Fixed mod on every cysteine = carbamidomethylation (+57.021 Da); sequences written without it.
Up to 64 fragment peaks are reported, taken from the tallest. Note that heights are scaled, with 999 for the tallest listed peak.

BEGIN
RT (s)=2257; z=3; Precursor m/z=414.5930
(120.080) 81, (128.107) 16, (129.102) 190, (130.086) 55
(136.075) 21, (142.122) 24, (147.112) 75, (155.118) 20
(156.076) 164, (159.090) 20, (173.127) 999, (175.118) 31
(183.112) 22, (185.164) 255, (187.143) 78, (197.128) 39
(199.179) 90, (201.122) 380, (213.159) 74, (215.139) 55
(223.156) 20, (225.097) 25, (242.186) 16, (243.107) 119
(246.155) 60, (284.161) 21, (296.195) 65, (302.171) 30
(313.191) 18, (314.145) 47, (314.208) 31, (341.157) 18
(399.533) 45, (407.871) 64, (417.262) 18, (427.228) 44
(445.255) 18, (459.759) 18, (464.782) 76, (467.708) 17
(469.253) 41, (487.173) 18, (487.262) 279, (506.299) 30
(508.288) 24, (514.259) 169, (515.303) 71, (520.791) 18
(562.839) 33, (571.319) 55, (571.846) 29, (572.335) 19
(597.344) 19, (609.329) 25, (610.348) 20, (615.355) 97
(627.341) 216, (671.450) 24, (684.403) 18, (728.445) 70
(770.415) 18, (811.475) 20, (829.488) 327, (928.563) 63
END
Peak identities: y1 +K 147.112, y4 +PGW 487.262, y5 +K 615.355, y6 +I 728.445, y7 +T 829.488, y8 +V 928.563, y8(2+) 464.782, y9(2+) +T 515.303, y10(2+) +L 571.846, b2 +VL 213.159, b3 +T 314.208, y1-H2O 129.102, y1-NH3 130.086, y4-H2O 469.253, y7-H2O 811.475, y9-H2O(2+) 506.299, y10-H2O(2+) 562.839, b3-H2O 296.195, a2 185.164, int. TVT 302.171, int. PGW 341.157, imm. W 159.090
Interpretation: VLTVTIKPGWK (very strong, 99%)
Mods: none; Elemental formula: C60H100N14O14; Matched intensity: 38%; Protein: DnaJ homolog subfamily B member 13 (dnj-13, Q20774); Protein's organism: Caenorhabditis elegans; Order not shown by the fragments: P8-W10

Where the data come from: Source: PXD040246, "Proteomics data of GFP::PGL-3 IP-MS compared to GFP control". The sample was taken from Caenorhabditis elegans. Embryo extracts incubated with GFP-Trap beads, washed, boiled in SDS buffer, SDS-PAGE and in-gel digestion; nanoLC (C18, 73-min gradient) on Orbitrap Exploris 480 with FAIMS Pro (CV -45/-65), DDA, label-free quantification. The digest was prepared with trypsin. Which instrument and fragmentation? Orbitrap Exploris 480 and HCD.